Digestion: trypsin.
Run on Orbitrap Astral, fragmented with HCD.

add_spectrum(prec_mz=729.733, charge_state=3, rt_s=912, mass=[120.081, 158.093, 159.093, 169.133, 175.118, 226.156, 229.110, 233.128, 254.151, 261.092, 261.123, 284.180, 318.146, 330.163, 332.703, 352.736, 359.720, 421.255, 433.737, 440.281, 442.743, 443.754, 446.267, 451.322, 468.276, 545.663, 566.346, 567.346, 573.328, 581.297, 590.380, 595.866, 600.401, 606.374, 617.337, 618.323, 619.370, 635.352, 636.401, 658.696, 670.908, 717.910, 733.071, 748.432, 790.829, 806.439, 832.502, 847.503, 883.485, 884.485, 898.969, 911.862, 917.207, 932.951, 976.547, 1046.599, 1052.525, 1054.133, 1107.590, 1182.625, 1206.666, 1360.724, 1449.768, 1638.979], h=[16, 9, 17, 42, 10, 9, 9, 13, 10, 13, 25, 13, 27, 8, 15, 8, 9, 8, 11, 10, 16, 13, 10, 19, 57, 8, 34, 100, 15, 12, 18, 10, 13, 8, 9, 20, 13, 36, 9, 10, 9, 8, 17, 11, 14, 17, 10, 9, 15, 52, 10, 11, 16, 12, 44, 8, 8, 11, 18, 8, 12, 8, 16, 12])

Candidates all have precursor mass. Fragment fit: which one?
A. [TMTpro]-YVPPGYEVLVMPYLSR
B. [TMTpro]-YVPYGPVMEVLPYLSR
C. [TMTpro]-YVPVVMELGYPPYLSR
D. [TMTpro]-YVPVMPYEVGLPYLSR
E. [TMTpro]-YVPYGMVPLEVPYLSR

B = [TMTpro]-YVPYGPVMEVLPYLSR. Series b and y, matched ions: 5 for A, 11 for B, 4 for C, 5 for D and 7 for E.

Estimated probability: 0.99
Marked peaks: 175.118 [y1], 635.352 [y5], 748.432 [y6], 847.503 [y7], 976.547 [y8], 1107.590 [y9], 1206.666 [y10], 1360.724 [y12], 468.276 [b1], 567.346 [b2], 884.485 [b5], 158.093 [y1-NH3], 617.337 [y5-H2O], 618.323 [y5-NH3], 440.281 [a1], 636.401 [a3], 254.151 [int. GPV], 318.146 [int. PYG]